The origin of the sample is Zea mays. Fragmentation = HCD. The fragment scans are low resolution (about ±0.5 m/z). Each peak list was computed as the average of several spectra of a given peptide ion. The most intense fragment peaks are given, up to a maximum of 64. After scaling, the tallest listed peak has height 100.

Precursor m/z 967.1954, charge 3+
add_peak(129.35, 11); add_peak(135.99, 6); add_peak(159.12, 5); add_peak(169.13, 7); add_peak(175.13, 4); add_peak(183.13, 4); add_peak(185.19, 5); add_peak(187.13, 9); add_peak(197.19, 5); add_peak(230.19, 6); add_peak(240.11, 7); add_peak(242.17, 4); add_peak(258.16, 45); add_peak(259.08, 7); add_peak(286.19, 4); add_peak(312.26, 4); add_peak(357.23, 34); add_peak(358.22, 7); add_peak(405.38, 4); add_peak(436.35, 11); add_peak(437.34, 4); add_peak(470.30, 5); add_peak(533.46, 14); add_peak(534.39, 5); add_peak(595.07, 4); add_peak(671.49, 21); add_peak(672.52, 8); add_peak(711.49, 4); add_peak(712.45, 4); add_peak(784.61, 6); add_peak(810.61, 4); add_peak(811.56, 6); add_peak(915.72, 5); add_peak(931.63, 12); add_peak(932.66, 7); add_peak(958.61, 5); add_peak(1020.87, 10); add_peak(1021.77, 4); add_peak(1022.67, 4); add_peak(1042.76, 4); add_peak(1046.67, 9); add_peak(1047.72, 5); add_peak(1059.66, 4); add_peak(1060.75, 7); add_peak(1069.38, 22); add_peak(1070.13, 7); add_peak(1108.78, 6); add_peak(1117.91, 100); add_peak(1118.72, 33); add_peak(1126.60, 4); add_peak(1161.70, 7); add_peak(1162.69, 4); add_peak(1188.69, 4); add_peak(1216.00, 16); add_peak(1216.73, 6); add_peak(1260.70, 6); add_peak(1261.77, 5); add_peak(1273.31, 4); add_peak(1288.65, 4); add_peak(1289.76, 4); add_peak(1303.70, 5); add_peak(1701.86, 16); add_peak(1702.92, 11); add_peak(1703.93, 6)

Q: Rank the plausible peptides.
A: AWVLPVPPPLKPSAADVDDFLPVQATR - firm

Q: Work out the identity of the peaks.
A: W immonium (159.12) | y1+ (175.13) | a2+ (230.19) | b2-H2O+ (240.11) | b2+ (258.16) | b3+ (357.23) | b3+ isotope (358.22) | b4+ (470.30) | y6+ (671.49) | y6+ isotope (672.52) | y7+ (784.61) | y17++ (915.72) | y8+ (931.63) | y8+ isotope (932.66) | y19++ (1020.87) | a10+ (1042.76) | y9+ (1046.67) | y9+ isotope (1047.72) | y20++ (1069.38) | y21-H2O++ (1108.78) | y21++ (1117.91) | y10+ (1161.70) | y10+ isotope (1162.69) | y23++ (1216.00) | y11+ (1260.70) | y11+ isotope (1261.77) | y16+ (1701.86) | y16+ isotope (1702.92)

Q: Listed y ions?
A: y1, y6, y7, y8, y9, y10, y11, y16, y17, y19, y20, y21 and y23.

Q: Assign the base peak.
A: Identity of m/z 1117.91: y21++ - the last 21 residues (PPPLKPSAADVDDFLPVQATR), charge 2+.

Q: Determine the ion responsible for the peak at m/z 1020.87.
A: The peak at m/z 1020.87 is y19++: the last 19 residues (PLKPSAADVDDFLPVQATR), charge 2+.

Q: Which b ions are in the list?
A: b2, b3 and b4.